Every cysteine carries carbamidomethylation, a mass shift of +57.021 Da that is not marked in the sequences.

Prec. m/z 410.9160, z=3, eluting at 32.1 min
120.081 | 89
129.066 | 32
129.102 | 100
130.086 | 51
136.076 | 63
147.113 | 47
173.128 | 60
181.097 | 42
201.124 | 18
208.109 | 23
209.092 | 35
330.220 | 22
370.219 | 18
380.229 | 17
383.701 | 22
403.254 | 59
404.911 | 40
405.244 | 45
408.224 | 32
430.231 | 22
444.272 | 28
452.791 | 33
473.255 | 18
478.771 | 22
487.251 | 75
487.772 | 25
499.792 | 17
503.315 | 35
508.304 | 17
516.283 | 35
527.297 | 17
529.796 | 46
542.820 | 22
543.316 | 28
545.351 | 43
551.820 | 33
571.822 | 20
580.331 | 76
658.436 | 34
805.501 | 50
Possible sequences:
#1 QPTVFLNRKK, 0.99
Formula: C56H95N17O14; Error: +1.4 ppm; Share of listed intensity explained: 57%; Protein match: Small ribosomal subunit protein uS17 (LOC113499276, A0A7E5W4F0); Residues: 12-21; Taxon: Trichoplusia ni; Order not fixed by the main ion series: Q1-P2, N7-R8
Labelled peaks:
imm F	120.081
y1-H2O+	129.102
y1-NH3+	130.086
y1+	147.113
TV-CO internal	173.128
TV internal	201.124
b2-H2O+	208.109
b2-NH3+	209.092
y6++	403.254
precursor-H2O+++	404.911
precursor-NH3+++	405.244
b4-H2O+	408.224
y7-NH3++	444.272
y7++	452.791
b8++	478.771
y8++	503.315
b9++	542.820
y4+	545.351
y5+	658.436
y6+	805.501

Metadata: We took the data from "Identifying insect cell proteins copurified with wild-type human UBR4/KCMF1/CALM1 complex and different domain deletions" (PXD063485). The sample is from Trichoplusia ni. Experimental condition: strain: High Five cells; material: purified recombinant human UBR4/KCMF1/CALM1 complex with copurified insect proteins; extract: HisTrap affinity and size-exclusion purification. Enzyme: trypsin. Fragment spectra were generated by HCD and measured on Orbitrap Exploris 480.